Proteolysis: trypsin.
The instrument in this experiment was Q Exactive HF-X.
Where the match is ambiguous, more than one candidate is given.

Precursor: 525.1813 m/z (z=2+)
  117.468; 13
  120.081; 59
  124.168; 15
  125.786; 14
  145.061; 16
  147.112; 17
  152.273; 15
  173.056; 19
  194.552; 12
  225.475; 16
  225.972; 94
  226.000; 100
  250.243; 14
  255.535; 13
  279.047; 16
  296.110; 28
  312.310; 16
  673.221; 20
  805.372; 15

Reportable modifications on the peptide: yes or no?
Yes, the following: methylthio (MMTS) blocking on C5 and methylthio (MMTS) blocking on C8.

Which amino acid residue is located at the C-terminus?
It is lysine (K).

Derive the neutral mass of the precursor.
In daltons, 1048.348, from (m/z − 1.00728) × 2.

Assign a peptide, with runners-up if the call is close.
DGGFC(mmts)EVC(mmts)K (high, 99%)

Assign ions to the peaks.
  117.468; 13 [n/a]
  120.081; 59 [imm(F)]
  124.168; 15 [n/a]
  125.786; 14 [n/a]
  145.061; 16 [a2]
  147.112; 17 [y1]
  152.273; 15 [n/a]
  173.056; 19 [b2]
  194.552; 12 [n/a]
  225.475; 16 [n/a]
  225.972; 94 [n/a]
  226.000; 100 [n/a]
  250.243; 14 [n/a]
  255.535; 13 [n/a]
  279.047; 16 [n/a]
  296.110; 28 [y2]
  312.310; 16 [n/a]
  673.221; 20 [y5]
  805.372; 15 [n/a]